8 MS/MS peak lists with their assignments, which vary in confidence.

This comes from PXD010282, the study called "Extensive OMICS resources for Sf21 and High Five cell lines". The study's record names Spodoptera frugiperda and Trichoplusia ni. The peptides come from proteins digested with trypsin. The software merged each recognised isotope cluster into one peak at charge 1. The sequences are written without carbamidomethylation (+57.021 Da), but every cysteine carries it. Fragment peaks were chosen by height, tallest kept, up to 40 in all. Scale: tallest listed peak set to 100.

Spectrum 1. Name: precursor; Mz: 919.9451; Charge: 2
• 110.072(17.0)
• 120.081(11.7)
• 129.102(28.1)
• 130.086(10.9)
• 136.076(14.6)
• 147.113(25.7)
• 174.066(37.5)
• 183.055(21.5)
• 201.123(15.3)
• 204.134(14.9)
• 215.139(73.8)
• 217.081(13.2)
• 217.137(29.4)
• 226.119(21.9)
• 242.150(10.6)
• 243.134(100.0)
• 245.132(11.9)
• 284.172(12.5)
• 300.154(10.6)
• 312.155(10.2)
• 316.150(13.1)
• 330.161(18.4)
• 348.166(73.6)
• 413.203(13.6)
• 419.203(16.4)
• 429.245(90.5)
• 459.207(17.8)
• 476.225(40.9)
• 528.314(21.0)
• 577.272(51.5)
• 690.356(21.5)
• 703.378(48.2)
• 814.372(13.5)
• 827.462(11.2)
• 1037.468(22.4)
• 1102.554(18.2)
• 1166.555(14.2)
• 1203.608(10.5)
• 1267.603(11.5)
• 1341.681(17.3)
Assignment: MLSDLQIYQDAFEHK selected as M+1
Confidence: 65%
Labelled peaks:
• 110.072(17.0) imm. H
• 120.081(11.7) imm. F
• 129.102(28.1) y1-H2O
• 130.086(10.9) y1-NH3
• 136.076(14.6) imm. Y
• 147.113(25.7) y1
• 174.066(37.5) ?
• 183.055(21.5) ?
• 201.123(15.3) ?
• 204.134(14.9) ?
• 215.139(73.8) ?
• 217.081(13.2) ?
• 217.137(29.4) a2
• 226.119(21.9) ?
• 242.150(10.6) ?
• 243.134(100.0) ?
• 245.132(11.9) b2
• 284.172(12.5) y2
• 300.154(10.6) ?
• 312.155(10.2) ?
• 316.150(13.1) ?
• 330.161(18.4) ?
• 348.166(73.6) ?
• 413.203(13.6) ?
• 419.203(16.4) ?
• 429.245(90.5) ?
• 459.207(17.8) ?
• 476.225(40.9) ?
• 528.314(21.0) ?
• 577.272(51.5) ?
• 690.356(21.5) ?
• 703.378(48.2) ?
• 814.372(13.5) ?
• 827.462(11.2) ?
• 1037.468(22.4) y8
• 1102.554(18.2) ?
• 1166.555(14.2) ?
• 1203.608(10.5) ?
• 1267.603(11.5) ?
• 1341.681(17.3) ?

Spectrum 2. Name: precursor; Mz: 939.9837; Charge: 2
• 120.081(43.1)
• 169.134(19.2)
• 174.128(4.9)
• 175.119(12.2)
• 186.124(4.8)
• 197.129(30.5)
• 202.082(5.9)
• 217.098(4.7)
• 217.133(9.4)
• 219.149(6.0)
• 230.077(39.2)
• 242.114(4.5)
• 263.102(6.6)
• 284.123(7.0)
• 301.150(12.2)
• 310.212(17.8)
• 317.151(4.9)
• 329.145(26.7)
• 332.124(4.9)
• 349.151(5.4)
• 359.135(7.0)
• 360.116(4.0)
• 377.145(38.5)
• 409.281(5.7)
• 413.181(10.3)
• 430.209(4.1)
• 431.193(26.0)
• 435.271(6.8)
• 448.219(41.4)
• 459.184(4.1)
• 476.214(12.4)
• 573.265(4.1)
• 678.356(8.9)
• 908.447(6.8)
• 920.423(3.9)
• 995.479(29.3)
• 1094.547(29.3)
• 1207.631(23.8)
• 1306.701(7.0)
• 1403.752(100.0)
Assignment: FN[+0.9840]NVPVIVSTENEFIR
Confidence: 98%
Cleavages seen: 11 of 15
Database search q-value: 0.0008
Order taken from the database: F1-N2, T10-E11, N12-E13, F14-I15
Labelled peaks:
• 120.081(43.1) imm. F
• 169.134(19.2) internal-VP-CO
• 174.128(4.9) ?
• 175.119(12.2) y1
• 186.124(4.8) ?
• 197.129(30.5) internal-VP
• 202.082(5.9) internal-N[+0.9840]N-CO
• 217.098(4.7) ?
• 217.133(9.4) ?
• 219.149(6.0) ?
• 230.077(39.2) internal-N[+0.9840]N
• 242.114(4.5) ?
• 263.102(6.6) b2
• 284.123(7.0) ?
• 301.150(12.2) ?
• 310.212(17.8) internal-PVI
• 317.151(4.9) ?
• 329.145(26.7) internal-N[+0.9840]NV
• 332.124(4.9) ?
• 349.151(5.4) a3
• 359.135(7.0) b3-H2O
• 360.116(4.0) b3-NH3
• 377.145(38.5) b3
• 409.281(5.7) internal-VPVI
• 413.181(10.3) ?
• 430.209(4.1) ?
• 431.193(26.0) ?
• 435.271(6.8) y3
• 448.219(41.4) a4
• 459.184(4.1) b4-NH3
• 476.214(12.4) b4
• 573.265(4.1) b5
• 678.356(8.9) y5
• 908.447(6.8) y7
• 920.423(3.9) ?
• 995.479(29.3) y8
• 1094.547(29.3) y9
• 1207.631(23.8) y10
• 1306.701(7.0) y11
• 1403.752(100.0) y12

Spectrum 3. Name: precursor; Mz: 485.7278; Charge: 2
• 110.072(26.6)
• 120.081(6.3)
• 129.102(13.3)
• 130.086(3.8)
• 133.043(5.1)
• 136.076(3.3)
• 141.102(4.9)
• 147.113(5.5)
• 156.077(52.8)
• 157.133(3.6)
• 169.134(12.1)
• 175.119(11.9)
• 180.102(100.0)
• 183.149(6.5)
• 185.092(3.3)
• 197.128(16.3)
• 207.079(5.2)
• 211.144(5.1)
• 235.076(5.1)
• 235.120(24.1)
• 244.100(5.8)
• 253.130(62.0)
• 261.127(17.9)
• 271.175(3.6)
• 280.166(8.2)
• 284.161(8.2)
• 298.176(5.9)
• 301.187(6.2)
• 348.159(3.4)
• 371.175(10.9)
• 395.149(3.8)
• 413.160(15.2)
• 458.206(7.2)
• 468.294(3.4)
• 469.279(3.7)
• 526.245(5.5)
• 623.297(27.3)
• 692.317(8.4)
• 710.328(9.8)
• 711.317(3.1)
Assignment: LM[+15.9949]SPICPH
Confidence: 99%
Cleavages seen: 6 of 7
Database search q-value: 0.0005
Order taken from the database: L1-M2
Labelled peaks:
• 110.072(26.6) imm. H
• 120.081(6.3) ?
• 129.102(13.3) ?
• 130.086(3.8) ?
• 133.043(5.1) imm. C(cam)
• 136.076(3.3) ?
• 141.102(4.9) ?
• 147.113(5.5) ?
• 156.077(52.8) y1
• 157.133(3.6) ?
• 169.134(12.1) ?
• 175.119(11.9) ?
• 180.102(100.0) ?
• 183.149(6.5) internal-PI-CO
• 185.092(3.3) internal-SP
• 197.128(16.3) b2-CH4SO
• 207.079(5.2) internal-M[+15.9949]S-CO
• 211.144(5.1) internal-PI
• 235.076(5.1) internal-M[+15.9949]S
• 235.120(24.1) y2-H2O
• 244.100(5.8) ?
• 253.130(62.0) y2
• 261.127(17.9) b2
• 271.175(3.6) ?
• 280.166(8.2) internal-SPI-H2O
• 284.161(8.2) b3-CH4SO
• 298.176(5.9) internal-SPI
• 301.187(6.2) ?
• 348.159(3.4) b3
• 371.175(10.9) internal-PIC
• 395.149(3.8) y3-H2O
• 413.160(15.2) y3
• 458.206(7.2) internal-SPIC
• 468.294(3.4) ?
• 469.279(3.7) ?
• 526.245(5.5) y4
• 623.297(27.3) y5
• 692.317(8.4) y6-H2O
• 710.328(9.8) y6
• 711.317(3.1) ?

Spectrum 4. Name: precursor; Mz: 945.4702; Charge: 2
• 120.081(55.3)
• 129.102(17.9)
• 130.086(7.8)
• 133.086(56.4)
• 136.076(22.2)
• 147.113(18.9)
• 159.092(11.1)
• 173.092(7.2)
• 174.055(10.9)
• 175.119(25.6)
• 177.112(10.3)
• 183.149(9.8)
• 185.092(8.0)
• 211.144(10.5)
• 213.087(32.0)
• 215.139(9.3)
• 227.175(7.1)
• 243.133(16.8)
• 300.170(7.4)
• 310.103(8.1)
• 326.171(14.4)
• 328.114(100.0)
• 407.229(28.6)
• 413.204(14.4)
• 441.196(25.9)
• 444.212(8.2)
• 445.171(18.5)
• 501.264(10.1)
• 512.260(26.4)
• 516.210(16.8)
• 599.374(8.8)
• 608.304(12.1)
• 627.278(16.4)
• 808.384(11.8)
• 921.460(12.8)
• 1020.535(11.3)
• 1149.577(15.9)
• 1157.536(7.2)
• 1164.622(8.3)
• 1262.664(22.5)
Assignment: DPDLWLEVLAESNPYK selected as M+1
Confidence: 99%
Cleavages seen: 11 of 15
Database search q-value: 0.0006
Order taken from the database: D1-P2, A10-E11, S12-N13, P14-Y15
Labelled peaks:
• 120.081(55.3) ?
• 129.102(17.9) y1-H2O
• 130.086(7.8) y1-NH3
• 133.086(56.4) ?
• 136.076(22.2) imm. Y
• 147.113(18.9) y1
• 159.092(11.1) imm. W
• 173.092(7.2) ?
• 174.055(10.9) ?
• 175.119(25.6) ?
• 177.112(10.3) ?
• 183.149(9.8) ?
• 185.092(8.0) a2
• 211.144(10.5) ?
• 213.087(32.0) b2
• 215.139(9.3) internal-LE-CO
• 227.175(7.1) ?
• 243.133(16.8) internal-LE
• 300.170(7.4) internal-LW
• 310.103(8.1) b3-H2O
• 326.171(14.4) internal-PDL
• 328.114(100.0) b3
• 407.229(28.6) y3
• 413.204(14.4) a4
• 441.196(25.9) b4
• 444.212(8.2) ?
• 445.171(18.5) ?
• 501.264(10.1) ?
• 512.260(26.4) ?
• 516.210(16.8) ?
• 599.374(8.8) ?
• 608.304(12.1) y5
• 627.278(16.4) b5
• 808.384(11.8) y7
• 921.460(12.8) y8
• 1020.535(11.3) y9
• 1149.577(15.9) y10
• 1157.536(7.2) ?
• 1164.622(8.3) ?
• 1262.664(22.5) y11

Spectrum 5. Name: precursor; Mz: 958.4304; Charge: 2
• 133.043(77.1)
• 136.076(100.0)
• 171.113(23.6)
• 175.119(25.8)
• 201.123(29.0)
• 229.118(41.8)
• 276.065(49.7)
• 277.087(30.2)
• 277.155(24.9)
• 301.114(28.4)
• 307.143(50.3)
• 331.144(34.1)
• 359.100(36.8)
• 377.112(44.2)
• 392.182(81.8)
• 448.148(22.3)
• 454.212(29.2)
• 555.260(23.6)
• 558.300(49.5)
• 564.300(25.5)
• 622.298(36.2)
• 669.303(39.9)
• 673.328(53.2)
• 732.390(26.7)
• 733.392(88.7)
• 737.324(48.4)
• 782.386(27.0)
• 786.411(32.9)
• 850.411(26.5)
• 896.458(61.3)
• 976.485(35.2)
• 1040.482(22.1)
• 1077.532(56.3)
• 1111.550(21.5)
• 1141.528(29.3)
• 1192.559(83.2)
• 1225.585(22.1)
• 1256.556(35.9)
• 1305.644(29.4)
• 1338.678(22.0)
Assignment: VACDTLDTW[+3.9949]IDATAM[+15.9949]GR
Confidence: 90%
Cleavages seen: 9 of 16
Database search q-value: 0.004
Order taken from the database: V1-A2, D4-L6, A12-G16
Labelled peaks:
• 133.043(77.1) imm. C(cam)
• 136.076(100.0) ?
• 171.113(23.6) b2
• 175.119(25.8) y1
• 201.123(29.0) ?
• 229.118(41.8) ?
• 276.065(49.7) ?
• 277.087(30.2) ?
• 277.155(24.9) ?
• 301.114(28.4) ?
• 307.143(50.3) ?
• 331.144(34.1) b3
• 359.100(36.8) ?
• 377.112(44.2) ?
• 392.182(81.8) ?
• 448.148(22.3) ?
• 454.212(29.2) ?
• 555.260(23.6) ?
• 558.300(49.5) y6-CH4SO
• 564.300(25.5) ?
• 622.298(36.2) y6
• 669.303(39.9) ?
• 673.328(53.2) y7-CH4SO
• 732.390(26.7) ?
• 733.392(88.7) ?
• 737.324(48.4) y7
• 782.386(27.0) ?
• 786.411(32.9) y8-CH4SO
• 850.411(26.5) y8
• 896.458(61.3) ?
• 976.485(35.2) y9-CH4SO
• 1040.482(22.1) y9
• 1077.532(56.3) y10-CH4SO
• 1111.550(21.5) ?
• 1141.528(29.3) y10
• 1192.559(83.2) y11-CH4SO
• 1225.585(22.1) ?
• 1256.556(35.9) y11
• 1305.644(29.4) y12-CH4SO
• 1338.678(22.0) ?

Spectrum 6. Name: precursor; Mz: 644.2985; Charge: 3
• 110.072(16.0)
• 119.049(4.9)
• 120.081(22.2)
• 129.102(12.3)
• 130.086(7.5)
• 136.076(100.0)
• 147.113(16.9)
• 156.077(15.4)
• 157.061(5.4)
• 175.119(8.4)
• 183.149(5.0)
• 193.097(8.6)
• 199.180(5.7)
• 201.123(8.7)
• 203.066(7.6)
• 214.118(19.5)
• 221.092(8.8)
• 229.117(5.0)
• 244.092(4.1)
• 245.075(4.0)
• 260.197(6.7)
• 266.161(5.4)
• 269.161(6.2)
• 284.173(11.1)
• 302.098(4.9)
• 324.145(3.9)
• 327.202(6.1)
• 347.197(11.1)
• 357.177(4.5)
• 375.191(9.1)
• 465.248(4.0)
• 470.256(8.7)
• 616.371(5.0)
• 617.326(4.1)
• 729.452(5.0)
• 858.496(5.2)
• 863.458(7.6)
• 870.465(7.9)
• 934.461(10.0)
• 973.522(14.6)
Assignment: YGYN[+0.9840]GEQALGM[+15.9949]LFWHK
Confidence: 70%
Labelled peaks:
• 110.072(16.0) imm. H
• 119.049(4.9) ?
• 120.081(22.2) imm. F
• 129.102(12.3) y1-H2O
• 130.086(7.5) y1-NH3
• 136.076(100.0) imm. Y
• 147.113(16.9) y1
• 156.077(15.4) ?
• 157.061(5.4) ?
• 175.119(8.4) ?
• 183.149(5.0) ?
• 193.097(8.6) a2
• 199.180(5.7) ?
• 201.123(8.7) ?
• 203.066(7.6) ?
• 214.118(19.5) ?
• 221.092(8.8) b2
• 229.117(5.0) ?
• 244.092(4.1) ?
• 245.075(4.0) ?
• 260.197(6.7) ?
• 266.161(5.4) y2-H2O
• 269.161(6.2) ?
• 284.173(11.1) y2
• 302.098(4.9) internal-N[+0.9840]GE
• 324.145(3.9) internal-WH
• 327.202(6.1) ?
• 347.197(11.1) ?
• 357.177(4.5) ?
• 375.191(9.1) ?
• 465.248(4.0) ?
• 470.256(8.7) y3
• 616.371(5.0) ?
• 617.326(4.1) y4
• 729.452(5.0) ?
• 858.496(5.2) ?
• 863.458(7.6) ?
• 870.465(7.9) y7-CH4SO
• 934.461(10.0) y7
• 973.522(14.6) ?

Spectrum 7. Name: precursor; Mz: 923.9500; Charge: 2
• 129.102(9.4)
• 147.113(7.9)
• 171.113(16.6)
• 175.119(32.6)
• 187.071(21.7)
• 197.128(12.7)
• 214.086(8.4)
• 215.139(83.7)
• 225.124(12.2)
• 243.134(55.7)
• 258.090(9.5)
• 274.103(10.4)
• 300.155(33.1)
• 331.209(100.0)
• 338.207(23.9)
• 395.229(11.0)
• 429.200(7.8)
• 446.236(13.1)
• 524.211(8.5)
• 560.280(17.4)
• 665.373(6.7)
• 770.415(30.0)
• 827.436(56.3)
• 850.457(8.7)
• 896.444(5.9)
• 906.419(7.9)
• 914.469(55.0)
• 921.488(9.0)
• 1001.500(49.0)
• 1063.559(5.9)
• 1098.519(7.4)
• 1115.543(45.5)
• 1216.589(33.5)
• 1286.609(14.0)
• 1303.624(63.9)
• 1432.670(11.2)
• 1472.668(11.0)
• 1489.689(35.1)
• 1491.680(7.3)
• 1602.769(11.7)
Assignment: EILGESTNSSGPLNDGVR selected as M+2
Confidence: 90%
Cleavages seen: 14 of 17
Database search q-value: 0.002
Order taken from the database: E1-I2, P12-L13, G16-V17
Labelled peaks:
• 129.102(9.4) ?
• 147.113(7.9) ?
• 171.113(16.6) internal-LG
• 175.119(32.6) y1
• 187.071(21.7) internal-GE
• 197.128(12.7) ?
• 214.086(8.4) ?
• 215.139(83.7) a2
• 225.124(12.2) b2-H2O
• 243.134(55.7) b2
• 258.090(9.5) ?
• 274.103(10.4) internal-GES
• 300.155(33.1) internal-LGE
• 331.209(100.0) y3
• 338.207(23.9) b3-H2O
• 395.229(11.0) b4-H2O
• 429.200(7.8) ?
• 446.236(13.1) y4
• 524.211(8.5) ?
• 560.280(17.4) y5
• 665.373(6.7) ?
• 770.415(30.0) y7
• 827.436(56.3) y8
• 850.457(8.7) ?
• 896.444(5.9) ?
• 906.419(7.9) ?
• 914.469(55.0) y9
• 921.488(9.0) ?
• 1001.500(49.0) y10
• 1063.559(5.9) ?
• 1098.519(7.4) y11-NH3
• 1115.543(45.5) y11
• 1216.589(33.5) y12
• 1286.609(14.0) ?
• 1303.624(63.9) y13
• 1432.670(11.2) y14
• 1472.668(11.0) y15-NH3
• 1489.689(35.1) y15
• 1491.680(7.3) ?
• 1602.769(11.7) y16

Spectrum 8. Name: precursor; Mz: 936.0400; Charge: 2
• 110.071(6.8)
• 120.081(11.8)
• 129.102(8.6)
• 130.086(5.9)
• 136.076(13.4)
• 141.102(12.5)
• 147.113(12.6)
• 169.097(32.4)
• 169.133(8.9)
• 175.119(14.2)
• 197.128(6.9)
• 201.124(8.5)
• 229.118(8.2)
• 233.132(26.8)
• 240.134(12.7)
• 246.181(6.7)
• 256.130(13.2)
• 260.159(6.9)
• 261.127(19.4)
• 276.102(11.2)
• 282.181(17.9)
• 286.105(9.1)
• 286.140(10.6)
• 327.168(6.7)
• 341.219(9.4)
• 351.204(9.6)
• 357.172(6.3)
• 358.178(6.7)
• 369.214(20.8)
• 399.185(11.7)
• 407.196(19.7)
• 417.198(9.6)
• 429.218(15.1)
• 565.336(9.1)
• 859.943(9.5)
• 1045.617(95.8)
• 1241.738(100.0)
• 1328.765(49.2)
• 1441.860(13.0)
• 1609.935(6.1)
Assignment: M[+15.9949]LPALSPVPPVVNPAPVR selected as M+1
Confidence: 85%
Cleavages seen: 7 of 17
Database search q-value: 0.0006
Order taken from the database: M1-L2, P7-V8, P9-V17
Labelled peaks:
• 110.071(6.8) ?
• 120.081(11.8) ?
• 129.102(8.6) ?
• 130.086(5.9) ?
• 136.076(13.4) ?
• 141.102(12.5) internal-PA-CO
• 147.113(12.6) ?
• 169.097(32.4) internal-PA
• 169.133(8.9) ?
• 175.119(14.2) y1
• 197.128(6.9) b2-CH4SO
• 201.124(8.5) internal-LS
• 229.118(8.2) ?
• 233.132(26.8) a2
• 240.134(12.7) ?
• 246.181(6.7) ?
• 256.130(13.2) ?
• 260.159(6.9) ?
• 261.127(19.4) b2
• 276.102(11.2) ?
• 282.181(17.9) internal-LPA
• 286.105(9.1) ?
• 286.140(10.6) ?
• 327.168(6.7) ?
• 341.219(9.4) ?
• 351.204(9.6) ?
• 357.172(6.3) ?
• 358.178(6.7) b3
• 369.214(20.8) internal-PALS
• 399.185(11.7) ?
• 407.196(19.7) ?
• 417.198(9.6) ?
• 429.218(15.1) b4
• 565.336(9.1) b6-CH4SO
• 859.943(9.5) ?
• 1045.617(95.8) y10
• 1241.738(100.0) y12
• 1328.765(49.2) y13
• 1441.860(13.0) y14
• 1609.935(6.1) y16